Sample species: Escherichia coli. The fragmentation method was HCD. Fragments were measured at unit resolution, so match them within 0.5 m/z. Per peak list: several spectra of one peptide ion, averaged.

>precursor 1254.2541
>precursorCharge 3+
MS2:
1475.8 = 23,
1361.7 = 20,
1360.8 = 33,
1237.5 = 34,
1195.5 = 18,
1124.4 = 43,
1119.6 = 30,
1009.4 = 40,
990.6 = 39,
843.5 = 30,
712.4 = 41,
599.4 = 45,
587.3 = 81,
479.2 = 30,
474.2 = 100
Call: YSMPVPMMNIIN(+0.98)GGEHADNNVDIQEFMIQPVGAK
Match probability: 30%
Other candidates: YSMPVPMMNIINGGEHADN(+0.98)NVDIQEFMIQPVGAK [10%]; YSMPVPMMN(+0.98)IINGGEHADNNVDIQEFMIQPVGAK [10%]; YSMPVPMMNIINGGEHADNN(+0.98)VDIQEFMIQPVGAK [10%]; something unlisted [40%]
Too few site-determining ions to place the modification firmly.
What each peak is, taking the likeliest candidate: 479.2: b4+ | 599.4: y6+ | 712.4: y7+ | 843.5: y8+ | 990.6: y9+ | 1119.6: y10+ | 1360.8: y12+ | 1361.7: y12+ iso1 | 1475.8: y13+